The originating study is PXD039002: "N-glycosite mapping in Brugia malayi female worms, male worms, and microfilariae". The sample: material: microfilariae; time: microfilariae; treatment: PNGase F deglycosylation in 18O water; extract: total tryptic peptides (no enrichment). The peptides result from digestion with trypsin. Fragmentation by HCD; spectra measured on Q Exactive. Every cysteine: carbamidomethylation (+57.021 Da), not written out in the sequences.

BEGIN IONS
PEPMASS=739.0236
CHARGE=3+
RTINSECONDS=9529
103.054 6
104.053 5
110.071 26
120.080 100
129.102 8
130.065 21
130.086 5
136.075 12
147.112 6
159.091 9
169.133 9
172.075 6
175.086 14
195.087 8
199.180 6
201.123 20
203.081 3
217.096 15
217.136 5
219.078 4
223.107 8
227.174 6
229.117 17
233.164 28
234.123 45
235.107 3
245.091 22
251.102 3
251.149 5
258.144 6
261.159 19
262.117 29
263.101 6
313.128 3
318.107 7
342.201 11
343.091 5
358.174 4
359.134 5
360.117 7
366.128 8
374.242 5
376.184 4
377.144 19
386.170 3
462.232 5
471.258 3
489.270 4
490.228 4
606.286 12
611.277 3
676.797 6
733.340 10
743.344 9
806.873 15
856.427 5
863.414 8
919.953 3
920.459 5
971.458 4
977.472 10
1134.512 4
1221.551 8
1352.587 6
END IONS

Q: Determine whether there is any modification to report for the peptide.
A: Modifications to report: none.

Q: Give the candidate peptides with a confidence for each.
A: NFDLLFLMSYDLHGSWEK, probability 0.99

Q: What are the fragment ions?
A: Imm-M = 104.053 | Imm-H = 110.071 | Imm-F = 120.080 | y1-H2O = 129.102 | y1-NH3 = 130.086 | Imm-Y = 136.075 | y1 = 147.112 | Imm-W = 159.091 | internal HG = 195.087 | internal LL-CO = 199.180 | internal DL-CO = 201.123 | internal MS = 219.078 | y3-NH3²⁺ = 223.107 | internal LL = 227.174 | internal DL = 229.117 | internal LF-CO = 233.164 | a2 = 234.123 | internal FD-CO = 235.107 | b2-NH3 = 245.091 | internal SY = 251.102 | internal LH = 251.149 | y2-H2O = 258.144 | internal LF = 261.159 | b2 = 262.117 | internal FD = 263.101 | internal DLL = 342.201 | b3-H2O = 359.134 | b3-NH3 = 360.117 | internal SYD = 366.128 | internal LLF = 374.242 | internal FDL = 376.184 | b3 = 377.144 | y3 = 462.232 | internal FDLL = 489.270 | b4 = 490.228 | y5 = 606.286 | y10²⁺ = 611.277 | y11²⁺ = 676.797 | y12²⁺ = 733.340 | y6 = 743.344 | y13²⁺ = 806.873 | y7 = 856.427 | y14²⁺ = 863.414 | y15²⁺ = 919.953 | y15²⁺ 13C = 920.459 | y8 = 971.458 | y16²⁺ = 977.472 | y9 = 1134.512 | y10 = 1221.551 | y11 = 1352.587

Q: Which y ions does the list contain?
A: y1, y3, y5, y6, y7, y8, y9, y10, y11, y12, y13, y14, y15 and y16.

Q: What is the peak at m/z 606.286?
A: The ion observed at m/z 606.286 is y5. It represents the last 5 residues (GSWEK), charge 1+.